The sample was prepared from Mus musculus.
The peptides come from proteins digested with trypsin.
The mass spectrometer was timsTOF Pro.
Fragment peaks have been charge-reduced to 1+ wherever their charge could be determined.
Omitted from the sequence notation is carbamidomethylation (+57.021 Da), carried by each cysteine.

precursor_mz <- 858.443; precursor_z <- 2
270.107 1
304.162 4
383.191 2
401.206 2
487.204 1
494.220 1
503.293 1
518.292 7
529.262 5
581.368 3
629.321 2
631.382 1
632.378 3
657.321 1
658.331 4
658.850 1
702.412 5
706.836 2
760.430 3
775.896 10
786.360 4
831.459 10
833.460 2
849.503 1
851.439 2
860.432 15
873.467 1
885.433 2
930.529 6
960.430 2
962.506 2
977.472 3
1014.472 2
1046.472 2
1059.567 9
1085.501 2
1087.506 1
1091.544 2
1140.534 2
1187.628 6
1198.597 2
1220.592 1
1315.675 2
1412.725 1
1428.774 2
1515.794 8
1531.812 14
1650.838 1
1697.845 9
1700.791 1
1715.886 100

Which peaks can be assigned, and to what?
304.162: y2 +ER, 518.292: y3 +K(+86.04), 631.382: y4 +L, 702.412: y5 +A, 831.459: y6 +E, 930.529: y7 +V, 1059.567: y8 +E, 1187.628: y9 +Q, 1315.675: y10 +Q, 1428.774: y11 +L, 1515.794: y12 +S, 401.206: b4, 529.262: b5 +Q, 657.321: b6 +Q, 786.360: b7 +E, 885.433: b8 +V, 1014.472: b9 +E, 1085.501: b10 +A, 1198.597: b11 +L, 1412.725: b12 +K(+86.04), 270.107: b3-H2O, 383.191: b4-H2O, 1715.886: p

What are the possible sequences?
1) AESLQQEVEALK(+86.04)ER: 0.90